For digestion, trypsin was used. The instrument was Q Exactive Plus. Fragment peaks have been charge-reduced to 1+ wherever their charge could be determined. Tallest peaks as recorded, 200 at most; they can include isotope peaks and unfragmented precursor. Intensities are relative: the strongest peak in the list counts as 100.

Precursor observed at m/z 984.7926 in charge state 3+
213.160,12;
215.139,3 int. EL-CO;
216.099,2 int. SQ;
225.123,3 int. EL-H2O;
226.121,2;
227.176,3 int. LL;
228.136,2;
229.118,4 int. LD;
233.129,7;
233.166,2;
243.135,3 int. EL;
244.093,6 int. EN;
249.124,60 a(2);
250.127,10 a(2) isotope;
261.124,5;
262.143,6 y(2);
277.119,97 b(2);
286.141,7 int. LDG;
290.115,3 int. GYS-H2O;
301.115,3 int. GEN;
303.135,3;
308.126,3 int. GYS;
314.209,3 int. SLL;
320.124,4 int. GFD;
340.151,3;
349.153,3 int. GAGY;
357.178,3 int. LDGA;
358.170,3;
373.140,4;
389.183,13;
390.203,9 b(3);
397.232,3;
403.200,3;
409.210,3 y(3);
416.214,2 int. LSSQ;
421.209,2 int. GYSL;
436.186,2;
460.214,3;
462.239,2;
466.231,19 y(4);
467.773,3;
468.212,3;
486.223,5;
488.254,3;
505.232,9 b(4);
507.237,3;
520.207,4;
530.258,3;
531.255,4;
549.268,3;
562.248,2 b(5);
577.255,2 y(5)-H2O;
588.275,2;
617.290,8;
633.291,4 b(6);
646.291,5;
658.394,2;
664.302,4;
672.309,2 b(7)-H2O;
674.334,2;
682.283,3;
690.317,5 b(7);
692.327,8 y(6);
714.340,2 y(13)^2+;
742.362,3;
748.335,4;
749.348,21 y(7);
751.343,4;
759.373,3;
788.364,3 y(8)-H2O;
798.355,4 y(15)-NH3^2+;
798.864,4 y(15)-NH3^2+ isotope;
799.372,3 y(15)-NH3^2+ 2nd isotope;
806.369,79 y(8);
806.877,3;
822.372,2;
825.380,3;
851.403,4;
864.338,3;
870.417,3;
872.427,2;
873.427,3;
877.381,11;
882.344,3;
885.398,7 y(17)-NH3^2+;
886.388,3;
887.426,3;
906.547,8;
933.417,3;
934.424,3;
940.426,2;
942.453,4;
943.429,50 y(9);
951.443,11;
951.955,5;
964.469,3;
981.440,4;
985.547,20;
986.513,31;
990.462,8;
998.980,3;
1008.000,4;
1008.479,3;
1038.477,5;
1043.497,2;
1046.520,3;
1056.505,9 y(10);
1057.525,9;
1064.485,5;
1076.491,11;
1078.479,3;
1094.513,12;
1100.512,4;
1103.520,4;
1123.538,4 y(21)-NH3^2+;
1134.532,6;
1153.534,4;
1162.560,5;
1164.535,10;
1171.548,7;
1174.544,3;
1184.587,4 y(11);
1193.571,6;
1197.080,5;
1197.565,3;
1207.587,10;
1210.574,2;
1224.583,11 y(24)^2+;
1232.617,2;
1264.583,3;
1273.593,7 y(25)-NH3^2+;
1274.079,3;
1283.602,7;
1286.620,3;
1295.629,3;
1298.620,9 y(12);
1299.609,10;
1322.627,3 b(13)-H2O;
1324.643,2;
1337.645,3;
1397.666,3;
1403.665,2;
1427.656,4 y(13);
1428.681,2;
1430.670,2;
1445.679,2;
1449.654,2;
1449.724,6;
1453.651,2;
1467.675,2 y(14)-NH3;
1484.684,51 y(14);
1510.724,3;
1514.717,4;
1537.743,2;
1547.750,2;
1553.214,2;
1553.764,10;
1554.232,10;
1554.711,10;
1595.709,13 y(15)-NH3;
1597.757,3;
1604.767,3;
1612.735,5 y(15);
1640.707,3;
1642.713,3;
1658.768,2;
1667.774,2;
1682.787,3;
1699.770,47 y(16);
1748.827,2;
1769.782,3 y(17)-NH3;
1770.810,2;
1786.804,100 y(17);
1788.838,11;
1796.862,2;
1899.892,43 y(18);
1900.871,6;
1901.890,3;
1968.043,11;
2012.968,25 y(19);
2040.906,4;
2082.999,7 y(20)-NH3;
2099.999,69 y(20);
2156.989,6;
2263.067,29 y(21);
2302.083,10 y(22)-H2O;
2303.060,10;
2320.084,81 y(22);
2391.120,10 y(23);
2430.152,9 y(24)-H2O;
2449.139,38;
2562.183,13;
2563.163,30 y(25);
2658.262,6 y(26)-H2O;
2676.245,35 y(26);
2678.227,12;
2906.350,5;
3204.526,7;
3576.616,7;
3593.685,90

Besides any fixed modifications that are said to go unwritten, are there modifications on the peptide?
Nope.

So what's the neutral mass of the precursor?
The m/z less the proton mass (1.00728), all multiplied by 3, is 2951.356 Da.

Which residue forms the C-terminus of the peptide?
K, lysine.

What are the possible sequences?
* FELDGAGYSLLSSQGENQLHGGPEGFDK | 99%

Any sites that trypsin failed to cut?
Missed sites: 0.

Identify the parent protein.
Aldose 1-epimerase (galM, A0A7H8UJ36), residues 85 to 112.

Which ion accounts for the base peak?
m/z 1786.804 = y(17); the last 17 residues (SSQGENQLHGGPEGFDK), charge 1+.